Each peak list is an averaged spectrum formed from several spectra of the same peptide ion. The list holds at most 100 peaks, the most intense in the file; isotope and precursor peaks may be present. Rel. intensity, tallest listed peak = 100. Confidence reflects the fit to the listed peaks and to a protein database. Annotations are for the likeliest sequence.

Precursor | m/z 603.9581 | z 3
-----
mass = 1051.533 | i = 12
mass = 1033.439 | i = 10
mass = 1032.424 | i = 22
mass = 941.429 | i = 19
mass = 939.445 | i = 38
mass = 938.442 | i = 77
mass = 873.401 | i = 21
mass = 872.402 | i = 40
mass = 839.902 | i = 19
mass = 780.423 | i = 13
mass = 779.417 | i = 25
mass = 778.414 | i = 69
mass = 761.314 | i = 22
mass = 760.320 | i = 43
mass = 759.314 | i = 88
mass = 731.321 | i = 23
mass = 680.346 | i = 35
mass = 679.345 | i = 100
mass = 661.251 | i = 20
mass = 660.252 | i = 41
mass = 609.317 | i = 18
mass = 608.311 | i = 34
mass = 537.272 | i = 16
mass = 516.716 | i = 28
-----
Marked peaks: 537.272 = y4, 608.311 = y5, 679.345 = y6, 778.414 = y7, 938.442 = y8, 1051.533 = y9, 839.902 = y14 2+, 660.252 = b5, 759.314 = b6, 872.402 = b7, 1032.424 = b8, 516.716 = b8 2+, 731.321 = a6, 609.317 = y5 isotope, 661.251 = b5 isotope, 680.346 = y6 isotope, 760.320 = b6 isotope, 761.314 = b6 2nd isotope, 779.417 = y7 isotope, 780.423 = y7 2nd isotope, 873.401 = b7 isotope, 939.445 = y8 isotope, 1033.439 = b8 isotope
Sequence: MDRPC(cam)VIC(cam)VAAWFGK - confident
Calculated mass: 1808.8524 Da | Backbone bonds with an ion: 8 of 14

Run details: Material from Zea mays was analysed. Ions fragmented via CID.